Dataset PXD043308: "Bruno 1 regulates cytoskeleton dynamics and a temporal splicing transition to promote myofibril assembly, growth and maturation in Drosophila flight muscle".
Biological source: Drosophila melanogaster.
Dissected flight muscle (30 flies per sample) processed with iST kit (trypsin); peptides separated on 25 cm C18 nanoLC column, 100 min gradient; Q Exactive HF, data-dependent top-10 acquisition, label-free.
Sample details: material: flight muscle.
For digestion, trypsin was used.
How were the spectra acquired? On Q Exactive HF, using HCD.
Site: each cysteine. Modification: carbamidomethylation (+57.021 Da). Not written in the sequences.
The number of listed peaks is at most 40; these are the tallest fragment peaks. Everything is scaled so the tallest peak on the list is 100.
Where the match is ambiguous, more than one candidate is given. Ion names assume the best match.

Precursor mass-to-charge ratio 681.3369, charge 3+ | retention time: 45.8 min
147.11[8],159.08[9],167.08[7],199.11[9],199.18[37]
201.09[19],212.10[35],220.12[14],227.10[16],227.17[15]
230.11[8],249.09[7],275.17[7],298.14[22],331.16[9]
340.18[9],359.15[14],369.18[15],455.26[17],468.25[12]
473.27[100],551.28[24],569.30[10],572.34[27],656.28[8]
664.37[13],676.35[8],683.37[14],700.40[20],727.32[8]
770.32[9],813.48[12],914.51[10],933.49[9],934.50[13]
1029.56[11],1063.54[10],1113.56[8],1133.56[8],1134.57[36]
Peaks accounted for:
m/z 147.11: y1
m/z 275.17: y2
m/z 473.27: y4
m/z 572.34: y5
m/z 700.40: y6
m/z 813.48: y7
m/z 1029.56: y9
m/z 159.08: b2
m/z 230.11: b3
m/z 359.15: b4
m/z 727.32: b8
m/z 455.26: y4-18
m/z 683.37: y6-17
m/z 212.10: b3-18
m/z 331.16: a4
m/z 199.11: PT internal
m/z 201.09: AE internal
m/z 227.10: EP internal
m/z 298.14: AEP internal
m/z 369.18: PEAA internal
ID: ASAEPEAASAQDTLQVPTQK
Reliability: secure, 99%
Molecular formula: C85H140N24O34; Mass error: -3.7 ppm; Bonds covered: 11 of 19; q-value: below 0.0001; From protein: Stretchin-Mlck, isoform R (Strn-Mlck, A1ZA73); Residues: 13-32; Precursor neutral mass: 2040.989 Da